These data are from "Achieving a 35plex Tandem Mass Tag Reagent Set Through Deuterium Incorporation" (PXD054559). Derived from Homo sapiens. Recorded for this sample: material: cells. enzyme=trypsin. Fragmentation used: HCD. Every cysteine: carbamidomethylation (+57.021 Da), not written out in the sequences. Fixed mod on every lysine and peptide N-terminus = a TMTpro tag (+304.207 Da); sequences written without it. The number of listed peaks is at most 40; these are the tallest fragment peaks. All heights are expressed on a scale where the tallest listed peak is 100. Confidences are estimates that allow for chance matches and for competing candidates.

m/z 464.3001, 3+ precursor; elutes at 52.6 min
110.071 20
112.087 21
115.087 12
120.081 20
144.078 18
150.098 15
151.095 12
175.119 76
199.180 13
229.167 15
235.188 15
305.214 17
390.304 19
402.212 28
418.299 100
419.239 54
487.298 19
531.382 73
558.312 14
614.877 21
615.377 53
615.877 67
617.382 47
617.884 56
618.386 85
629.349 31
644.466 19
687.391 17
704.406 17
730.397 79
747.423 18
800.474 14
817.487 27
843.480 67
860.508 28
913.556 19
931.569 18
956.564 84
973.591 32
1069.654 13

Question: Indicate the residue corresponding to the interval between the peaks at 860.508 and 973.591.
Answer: They sit 113.083 apart, and that matches leucine or isoleucine (L/I) (residue mass 113.084).

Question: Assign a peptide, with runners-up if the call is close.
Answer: IILTARPFR (confidence 0.99)

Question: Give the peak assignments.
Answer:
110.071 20 ?
112.087 21 R-NH3 immonium
115.087 12 ?
120.081 20 F immonium
144.078 18 ?
150.098 15 ?
151.095 12 ?
175.119 76 y1
199.180 13 ?
229.167 15 ?
235.188 15 ?
305.214 17 tag ion
390.304 19 a1
402.212 28 y3-NH3
418.299 100 b1
419.239 54 y3
487.298 19 y8 2+
531.382 73 b2
558.312 14 y4-NH3
614.877 21 ?
615.377 53 ?
615.877 67 ?
617.382 47 ?
617.884 56 ?
618.386 85 ?
629.349 31 y5-NH3
644.466 19 b3
687.391 17 ?
704.406 17 ?
730.397 79 y6-NH3
747.423 18 y6
800.474 14 ?
817.487 27 ?
843.480 67 y7-NH3
860.508 28 y7
913.556 19 ?
931.569 18 ?
956.564 84 y8-NH3
973.591 32 y8
1069.654 13 ?

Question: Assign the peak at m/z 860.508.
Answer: That peak, m/z 860.508, is y7: the last 7 residues (LTARPFR), charge 1+.

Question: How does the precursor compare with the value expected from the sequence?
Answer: +0.3 ppm, based on a calculated m/z of 464.3000.